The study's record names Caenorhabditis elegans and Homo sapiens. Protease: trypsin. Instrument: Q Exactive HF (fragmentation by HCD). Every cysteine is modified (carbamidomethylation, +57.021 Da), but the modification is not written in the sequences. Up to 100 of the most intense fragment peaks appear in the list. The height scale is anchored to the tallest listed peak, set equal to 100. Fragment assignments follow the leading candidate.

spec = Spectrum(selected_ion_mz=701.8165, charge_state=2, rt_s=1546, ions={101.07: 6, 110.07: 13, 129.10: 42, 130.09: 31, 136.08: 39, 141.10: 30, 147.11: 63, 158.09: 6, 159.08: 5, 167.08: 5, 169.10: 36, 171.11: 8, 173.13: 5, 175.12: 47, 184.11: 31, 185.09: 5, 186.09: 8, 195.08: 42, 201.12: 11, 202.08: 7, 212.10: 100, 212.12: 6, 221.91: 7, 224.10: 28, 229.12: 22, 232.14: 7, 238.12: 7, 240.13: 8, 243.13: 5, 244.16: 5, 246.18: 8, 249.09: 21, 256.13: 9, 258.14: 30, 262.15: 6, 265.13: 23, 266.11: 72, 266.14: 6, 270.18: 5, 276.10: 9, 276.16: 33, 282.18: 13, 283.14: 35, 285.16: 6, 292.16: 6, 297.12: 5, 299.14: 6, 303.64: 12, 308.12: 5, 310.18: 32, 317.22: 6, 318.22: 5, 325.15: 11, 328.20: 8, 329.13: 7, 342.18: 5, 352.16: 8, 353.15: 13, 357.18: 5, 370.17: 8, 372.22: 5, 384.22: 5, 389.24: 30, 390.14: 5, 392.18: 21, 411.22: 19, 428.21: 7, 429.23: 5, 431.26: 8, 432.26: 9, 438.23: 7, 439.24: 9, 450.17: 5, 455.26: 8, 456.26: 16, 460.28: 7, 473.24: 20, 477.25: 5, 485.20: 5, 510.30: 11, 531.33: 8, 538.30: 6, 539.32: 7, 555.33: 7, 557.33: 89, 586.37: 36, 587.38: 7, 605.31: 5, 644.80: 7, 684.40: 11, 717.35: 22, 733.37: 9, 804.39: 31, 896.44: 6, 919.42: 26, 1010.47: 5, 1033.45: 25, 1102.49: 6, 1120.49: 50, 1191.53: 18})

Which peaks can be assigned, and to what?
* 147.11 = y1+ +K
* 276.16 = y2+ +E
* 389.24 = y3+ +L
* 460.28 = y4+ +A
* 557.33 = y5+ +P
* 717.35 = y6+ +C
* 804.39 = y7+ +S
* 919.42 = y8+ +D
* 1033.45 = y9+ +N
* 1120.49 = y10+ +S
* 1191.53 = y11+ +A
* 644.80 = y12++ +P
* 212.10 = b2+ +NP
* 283.14 = b3+ +A
* 370.17 = b4+ +S
* 129.10 = y1-H2O+
* 130.09 = y1-NH3+
* 258.14 = y2-H2O+
* 539.32 = y5-H2O+
* 1102.49 = y10-H2O+
* 195.08 = b2-NH3+
* 265.13 = b3-H2O+
* 266.11 = b3-NH3+
* 352.16 = b4-H2O+
* 353.15 = b4-NH3+
* 184.11 = a2+
* 342.18 = a4+
* 141.10 = internal PA-CO
* 159.08 = internal AS
* 169.10 = internal PA
* 202.08 = internal SN
* 238.12 = internal PAS-H2O
* 243.13 = internal LE
* 256.13 = internal PAS
* 282.18 = internal PAL
* 329.13 = internal CPA
* 411.22 = internal PALE
* 485.20 = internal PASND

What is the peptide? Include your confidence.
NPASNDSCPALEK
Probability correct: 99%

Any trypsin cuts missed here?
No missed sites.

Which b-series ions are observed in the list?
b2, b3 and b4.